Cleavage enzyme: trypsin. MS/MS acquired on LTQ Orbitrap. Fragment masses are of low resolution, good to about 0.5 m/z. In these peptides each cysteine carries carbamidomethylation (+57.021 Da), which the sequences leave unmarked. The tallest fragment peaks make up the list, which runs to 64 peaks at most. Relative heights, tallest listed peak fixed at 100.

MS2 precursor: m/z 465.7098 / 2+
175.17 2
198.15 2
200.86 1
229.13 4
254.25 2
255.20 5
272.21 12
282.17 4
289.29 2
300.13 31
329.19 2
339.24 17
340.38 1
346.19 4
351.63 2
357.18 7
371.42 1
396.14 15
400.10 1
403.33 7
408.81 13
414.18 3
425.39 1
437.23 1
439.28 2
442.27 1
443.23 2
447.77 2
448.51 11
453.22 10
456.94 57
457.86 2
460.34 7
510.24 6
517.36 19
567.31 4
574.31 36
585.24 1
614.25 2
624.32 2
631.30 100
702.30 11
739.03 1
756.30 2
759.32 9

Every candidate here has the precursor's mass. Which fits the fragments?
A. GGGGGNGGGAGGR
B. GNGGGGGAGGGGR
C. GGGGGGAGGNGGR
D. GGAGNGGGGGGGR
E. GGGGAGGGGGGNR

The answer is E.

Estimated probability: 99%
What each peak is: 175.17 (y1) | 229.13 (b4) | 272.21 (a5 or y2-NH3) | 282.17 (b5-H2O) | 300.13 (b5) | 339.24 (b6-H2O) | 346.19 (y3) | 357.18 (b6) | 396.14 (b7-H2O) | 403.33 (y4) | 408.81 (y11(2+)) | 414.18 (b7) | 453.22 (b8-H2O) | 456.94 (precursor-H2O(2+)) | 460.34 (y5) | 510.24 (b9-H2O) | 517.36 (y6) | 567.31 (b10-H2O) | 574.31 (y7) | 585.24 (b10) | 631.30 (y8) | 702.30 (y9) | 756.30 (b12) | 759.32 (y10)